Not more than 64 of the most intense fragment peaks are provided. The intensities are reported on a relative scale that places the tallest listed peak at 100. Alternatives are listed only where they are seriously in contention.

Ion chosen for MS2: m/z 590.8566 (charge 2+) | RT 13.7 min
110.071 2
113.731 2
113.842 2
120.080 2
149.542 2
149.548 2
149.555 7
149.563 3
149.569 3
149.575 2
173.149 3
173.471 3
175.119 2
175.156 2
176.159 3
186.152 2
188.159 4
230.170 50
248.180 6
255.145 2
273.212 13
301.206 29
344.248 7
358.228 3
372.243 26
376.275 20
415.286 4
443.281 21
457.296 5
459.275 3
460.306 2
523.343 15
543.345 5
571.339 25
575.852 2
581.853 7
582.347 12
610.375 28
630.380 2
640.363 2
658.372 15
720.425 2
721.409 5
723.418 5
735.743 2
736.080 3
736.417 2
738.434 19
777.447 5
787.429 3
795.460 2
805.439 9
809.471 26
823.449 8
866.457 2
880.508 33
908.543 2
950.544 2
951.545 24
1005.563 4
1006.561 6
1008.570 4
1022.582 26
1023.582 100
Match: [+229.1629]-AAAQSFK[+229.1629]
Probability correct: 99%
PTMs: a TMT 6/10/11-plex tag on the N-terminus and a TMT 6/10/11-plex tag on K7
Formula: C48[13C]8H91N11[15N]2O14
Theoretical neutral mass: 1179.7018 Da
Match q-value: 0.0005
Protein match: Putative mRNA transport regulator (Mtr10) protein (CTHT_0038270, G0S8J1)
Protein positions: 536-542
Species: Chaetomium thermophilum
Annotated peaks: 120.08 imm(F) | 230.17 tag ion | 273.21 a1+ | 301.21 b1+ | 344.25 a2+ | 372.24 b2+ | 376.28 y1+ | 415.29 a3+ | 443.28 b3+ | 523.34 y2+ | 543.35 a4+ | 571.34 b4+ | 581.85 precursor-H2O++ | 582.35 precursor-NH3++ | 610.38 y3+ | 630.38 a5+ | 640.36 b5-H2O+ | 658.37 b5+ | 720.43 y4-H2O+ | 721.41 y4-NH3+ | 738.43 y4+ | 777.45 a6+ | 787.43 b6-H2O+ | 805.44 b6+ | 809.47 y5+ | 880.51 y6+

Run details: The sample comes from Thermochaetoides thermophila. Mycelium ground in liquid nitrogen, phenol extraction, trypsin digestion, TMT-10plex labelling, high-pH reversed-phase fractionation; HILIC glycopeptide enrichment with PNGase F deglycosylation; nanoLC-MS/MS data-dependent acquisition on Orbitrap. Sample conditions: strain: CGMCC 3.17990; material: mycelium; medium: CCM medium; time: 3 days growth; temperature: 30, 50 and 55 °C mixed in one TMT set; fraction: 16. Cleavage enzyme: trypsin. Peptides were fragmented with HCD and the spectra were recorded on Q Exactive Plus.